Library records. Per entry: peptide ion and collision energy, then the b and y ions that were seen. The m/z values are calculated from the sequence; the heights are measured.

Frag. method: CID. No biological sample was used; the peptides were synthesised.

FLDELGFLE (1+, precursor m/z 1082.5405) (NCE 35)
(408.213,30) y(3)
(465.234,100) y(4)
(505.229,40) b(4)
(578.318,380) y(5)
(618.313,130) b(5)
(675.335,540) b(6)
(707.361,70) y(6)
(822.403,1000) b(7)
(935.487,920) b(8)

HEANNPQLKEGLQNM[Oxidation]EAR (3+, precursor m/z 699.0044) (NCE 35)
(226.598,110) b(4) 2+
(246.156,190) y(2)
(261.621,40) y(4) 2+
(267.109,280) b(2)
(283.620,50) b(5) 2+
(318.642,10) y(5) 2+
(332.146,10) b(6) 2+
(338.146,40) b(3)
(375.199,100) y(3)
(382.671,40) y(6) 2+
(396.175,60) b(7) 2+
(439.213,50) y(7) 2+
(452.189,730) b(4)
(452.717,110) b(8) 2+
(467.724,60) y(8) 2+
(516.765,250) b(9) 2+
(522.234,150) y(4)
(532.245,120) y(9) 2+
(566.232,50) b(5)
(581.286,340) b(10) 2+
(596.293,40) y(10) 2+
(609.797,70) b(11) 2+
(636.277,600) y(5)
(663.284,190) b(6)
(666.339,460) b(12) 2+
(716.864,30) y(12) 2+
(730.368,130) b(13) 2+
(764.336,650) y(6)
(765.391,230) y(13) 2+
(787.390,80) b(14) 2+
(791.343,470) b(7)
(822.412,920) y(14) 2+
(860.907,100) b(15) 2+
(877.420,230) y(7)
(879.434,240) y(15) 2+
(904.427,40) b(8)
(914.952,970) y(16) 2+
(925.429,280) b(16) 2+
(934.441,1000) y(8)
(960.947,90) b(17) 2+
(979.473,430) y(17) 2+
(1032.522,80) b(9)
(1063.484,510) y(9)
(1161.565,60) b(10)
(1218.586,40) b(11)
(1331.670,10) b(12)

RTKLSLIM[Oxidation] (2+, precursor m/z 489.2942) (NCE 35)
(166.053,350) y(1)
(258.156,25) b(2)
(279.137,300) y(2)
(350.229,100) b(6) 2+
(386.251,225) b(3)
(392.221,75) y(3)
(406.771,475) b(7) 2+
(479.253,125) y(4)
(499.335,250) b(4)
(586.367,125) b(5)
(592.337,25) y(5)
(699.451,525) b(6)
(812.535,1000) b(7)
(821.480,25) y(7)

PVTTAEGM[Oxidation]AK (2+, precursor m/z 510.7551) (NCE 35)
(197.128,240) b(2)
(298.176,120) b(3)
(365.185,10) y(3)
(399.224,40) b(4)
(412.695,10) y(8) 2+
(422.207,120) y(4)
(470.261,140) b(5)
(551.249,180) y(5)
(599.304,60) b(6)
(622.286,180) y(6)
(723.334,230) y(7)
(824.382,1000) y(8)
(874.398,10) b(9)
(923.450,50) y(9)

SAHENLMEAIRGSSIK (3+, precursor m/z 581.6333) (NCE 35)
(260.197,33) y(2)
(296.135,67) b(3)
(380.737,33) y(7) 2+
(416.256,167) y(8) 2+
(425.178,67) b(4)
(480.777,33) y(9) 2+
(546.298,133) y(10) 2+
(602.840,100) y(11) 2+
(626.809,33) b(11) 2+
(652.305,67) b(6)
(659.861,400) y(12) 2+
(698.836,67) b(13) 2+
(724.382,1000) y(13) 2+
(742.352,167) b(14) 2+
(792.912,333) y(14) 2+
(798.894,133) b(15) 2+
(912.388,33) b(8)